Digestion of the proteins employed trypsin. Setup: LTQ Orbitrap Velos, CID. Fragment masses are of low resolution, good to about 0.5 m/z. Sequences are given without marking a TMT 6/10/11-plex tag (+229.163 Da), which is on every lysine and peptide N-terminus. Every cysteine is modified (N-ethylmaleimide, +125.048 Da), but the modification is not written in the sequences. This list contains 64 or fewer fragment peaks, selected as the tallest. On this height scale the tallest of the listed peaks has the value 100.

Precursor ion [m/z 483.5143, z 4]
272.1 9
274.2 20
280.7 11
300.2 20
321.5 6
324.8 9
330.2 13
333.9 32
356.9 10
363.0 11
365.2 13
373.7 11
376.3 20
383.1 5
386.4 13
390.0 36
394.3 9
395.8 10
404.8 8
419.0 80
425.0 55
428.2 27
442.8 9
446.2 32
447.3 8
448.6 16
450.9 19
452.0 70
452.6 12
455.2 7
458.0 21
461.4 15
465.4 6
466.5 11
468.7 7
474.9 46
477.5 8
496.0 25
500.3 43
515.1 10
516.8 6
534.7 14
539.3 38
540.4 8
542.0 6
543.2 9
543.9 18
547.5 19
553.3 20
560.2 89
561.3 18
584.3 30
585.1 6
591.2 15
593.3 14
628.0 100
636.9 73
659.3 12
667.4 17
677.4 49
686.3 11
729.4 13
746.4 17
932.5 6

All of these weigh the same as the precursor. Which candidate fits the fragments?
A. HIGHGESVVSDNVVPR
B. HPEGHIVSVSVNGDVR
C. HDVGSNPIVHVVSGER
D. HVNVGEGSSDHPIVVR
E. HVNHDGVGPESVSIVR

Pick B, HPEGHIVSVSVNGDVR. b and y ions matched: 4 for A, 27 for B, 8 for C, 6 for D and 7 for E.

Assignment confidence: confident, 99%
Fragment matches: 274.2 [y2] | 280.7 [y5^2] | 373.7 [y7^2] | 394.3 [b5^2] | 425.0 [b10^3] | 428.2 [y4-H2O or y12^3] | 446.2 [y4] | 447.3 [y4 iso1] | 450.9 [b6^2] | 500.3 [b7^2] | 543.9 [b8^2] | 560.2 [y5] | 561.3 [y5 iso1] | 584.3 [b9-H2O^2] | 593.3 [b3 or b9^2] | 628.0 [b10-H2O^2] | 636.9 [b10^2] | 659.3 [y6] | 677.4 [b11-H2O^2] | 686.3 [b11^2] | 729.4 [y7-NH3] | 746.4 [y7] | 932.5 [y9]